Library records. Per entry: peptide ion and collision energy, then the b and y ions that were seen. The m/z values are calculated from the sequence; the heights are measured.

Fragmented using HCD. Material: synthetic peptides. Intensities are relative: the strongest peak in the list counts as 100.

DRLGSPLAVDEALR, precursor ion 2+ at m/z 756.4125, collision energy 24
[175.119,6] y1
[272.135,3] b2
[359.240,7] y3
[488.283,33] y4
[612.815,2] b12(2+)
[698.899,100] y13(2+)
[773.415,5] y7
[909.515,2] b9
[983.552,3] y9
[1024.542,28] b10
[1153.585,6] b11
[1240.690,2] y12
[1337.706,2] b13

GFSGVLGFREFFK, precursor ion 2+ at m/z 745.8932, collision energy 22
[147.113,45] y1
[294.181,24] y2
[441.250,18] y3
[448.219,40] b5
[522.287,17] y8(2+)
[561.303,25] b6
[571.821,15] y9(2+)
[600.332,29] y10(2+)
[618.325,15] b7
[643.848,70] y11(2+)
[717.382,67] y12(2+)
[726.393,23] y5
[873.462,14] y6
[930.483,85] y7
[1043.567,100] y8
[1050.537,22] b10
[1197.605,25] b11
[1344.674,41] b12

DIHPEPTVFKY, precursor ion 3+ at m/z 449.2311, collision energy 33
[182.081,43] y1
[229.118,8] b2
[278.660,5] y4(2+)
[296.640,5] b5(2+)
[310.176,64] y2
[345.166,5] b6(2+)
[366.177,100] b3
[377.710,10] y6(2+)
[395.690,3] b7(2+)
[457.245,56] y3
[463.230,6] b4
[556.313,21] y4
[592.273,74] b5
[657.361,10] y5
[689.325,3] b6
[754.413,3] y6
[790.373,14] b7
[889.441,1] b8

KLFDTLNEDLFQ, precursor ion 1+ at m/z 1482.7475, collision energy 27
[294.145,2] y2
[504.282,10] b4
[605.329,5] b5
[718.413,25] b6
[765.341,2] y6
[832.456,15] b7
[878.425,3] y7
[961.499,30] b8
[979.473,10] y8
[1076.526,56] b9
[1094.500,2] y9
[1189.610,73] b10
[1241.568,3] y10
[1336.678,100] b11
[1354.652,5] y11

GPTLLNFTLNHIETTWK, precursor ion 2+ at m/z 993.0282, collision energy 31
[147.113,19] y1
[155.081,20] b2
[256.129,100] b3
[333.192,51] y2
[369.213,47] b4
[434.240,28] y3
[482.297,18] b5
[535.287,39] y4
[596.340,6] b6
[664.330,51] y5
[743.409,10] b7
[752.383,13] y12(2+)
[777.414,29] y6
[808.925,17] y13(2+)
[844.456,6] b8
[865.467,11] y14(2+)
[914.473,45] y7
[1028.516,47] y8
[1141.600,47] y9
[1208.642,13] b11
[1242.648,75] y10
[1321.726,13] b12
[1389.716,68] y11
[1450.769,15] b13
[1503.759,98] y12
[1616.843,46] y13
[1830.975,6] y15

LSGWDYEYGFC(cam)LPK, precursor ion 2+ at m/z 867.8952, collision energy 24
[147.113,6] y1
[201.123,24] b2
[244.166,88] y2
[357.250,23] y3
[444.224,24] b4
[517.280,30] y4
[559.251,47] b5
[664.349,18] y5
[721.370,89] y6
[739.326,12] y11(2+)
[767.837,13] y12(2+)
[811.353,22] y13(2+)
[851.357,20] b7
[884.433,100] y7
[1013.476,72] y8
[1176.539,73] y9
[1291.566,97] y10
[1378.541,7] b11
[1477.646,9] y11
[1491.625,13] b12
[1534.667,20] y12
[1621.699,7] y13

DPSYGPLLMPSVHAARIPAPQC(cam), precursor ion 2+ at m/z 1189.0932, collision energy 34
[179.048,5] y1
[213.087,15] b2
[300.119,31] b3
[307.107,6] y2
[404.160,100] y3
[463.182,6] b4
[475.197,7] y4
[520.204,38] b5
[572.250,33] y5
[617.257,6] b6
[685.334,8] y6
[702.364,32] y13(2+)
[730.341,35] b7
[767.885,10] y14(2+)
[768.879,2] b15(2+)
[824.427,5] y15(2+)
[841.435,15] y7
[843.425,46] b8
[846.930,2] b16(2+)
[912.472,20] y8
[929.495,16] y17(2+)
[958.006,15] y18(2+)
[974.465,24] b9
[983.509,24] y9
[987.517,2] b19(2+)
[1039.537,6] y19(2+)
[1083.053,3] y20(2+)
[1100.073,2] b21(2+)
[1120.568,34] y10
[1131.580,23] y21(2+)
[1219.636,5] y11
[1306.668,7] y12
[1403.721,93] y13
[1534.762,19] y14
[1536.752,5] b15
[1647.846,3] y15

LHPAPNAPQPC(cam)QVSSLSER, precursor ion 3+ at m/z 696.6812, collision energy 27
[175.119,4] y1
[251.150,23] b2
[315.672,1] b6(2+)
[351.190,13] b7(2+)
[391.194,6] y3
[399.716,9] b8(2+)
[419.240,10] b4
[453.238,1] y8(2+)
[463.746,8] b9(2+)
[504.278,3] y4
[512.272,2] b10(2+)
[581.780,100] y10(2+)
[591.310,7] y5
[592.287,4] b11(2+)
[630.336,9] b6
[656.317,8] b12(2+)
[678.342,40] y6
[694.335,21] y12(2+)
[701.373,71] b7
[705.851,5] b13(2+)
[729.854,3] y13(2+)
[749.367,3] b14(2+)
[777.410,17] y7
[835.402,7] y15(2+)
[905.469,17] y8
[919.447,11] y17(2+)
[926.484,49] b9
[1065.499,6] y9
[1162.552,69] y10
[1183.568,1] b11
[1290.611,3] y11
[1387.663,3] y12

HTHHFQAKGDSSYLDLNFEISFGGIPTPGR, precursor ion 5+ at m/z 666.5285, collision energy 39
[165.100,2] y3(2+)
[175.119,19] y1
[232.140,3] y2
[239.114,14] b2
[257.119,1] b4(2+)
[264.150,16] y5(2+)
[329.193,40] y3
[376.173,4] b3
[394.683,3] b6(2+)
[430.241,8] y4
[494.249,2] b8(2+)
[499.560,2] b13(3+)
[513.232,5] b4
[527.294,100] y5
[537.255,1] b14(3+)
[575.597,7] b15(3+)
[580.273,3] b10(2+)
[613.292,1] b16(3+)
[623.789,1] b11(2+)
[640.378,1] y6
[651.306,2] b17(3+)
[660.300,4] b5
[697.399,7] y7
[700.329,1] b18(3+)
[748.837,7] b13(2+)
[754.421,15] y8
[788.359,5] b6
[805.379,5] b14(2+)
[859.396,4] b7
[862.892,18] b15(2+)
[901.489,5] y9
[919.434,5] b16(2+)
[976.456,5] b17(2+)
[988.521,6] y10
[1101.605,2] y11
[1114.511,2] b19(2+)
[1159.539,1] b10

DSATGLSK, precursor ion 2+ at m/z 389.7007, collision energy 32
[147.113,100] y1
[203.066,24] b2
[234.145,52] y2
[347.229,10] y3
[404.250,40] y4
[505.298,52] y5
[576.335,47] y6
[663.367,4] y7

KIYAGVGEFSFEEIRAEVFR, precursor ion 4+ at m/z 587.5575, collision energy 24
[175.119,9] y1
[242.186,2] b2
[345.203,3] b7(2+)
[389.222,2] y6(2+)
[405.250,2] b3
[409.724,6] b8(2+)
[432.563,8] y10(3+)
[445.764,7] y7(2+)
[461.574,9] y11(3+)
[476.287,4] b4
[483.258,3] b9(2+)
[510.285,13] y8(2+)
[510.596,24] y12(3+)
[526.774,6] b10(2+)
[533.308,20] b5
[572.618,4] y14(3+)
[574.807,43] y9(2+)
[632.377,29] b6
[648.341,61] y10(2+)
[689.398,17] b7
[691.857,100] y11(2+)
[765.391,61] y12(2+)
[818.441,32] b8
[829.912,10] y13(2+)
[858.423,19] y14(2+)
[965.509,6] b9
[1052.541,3] b10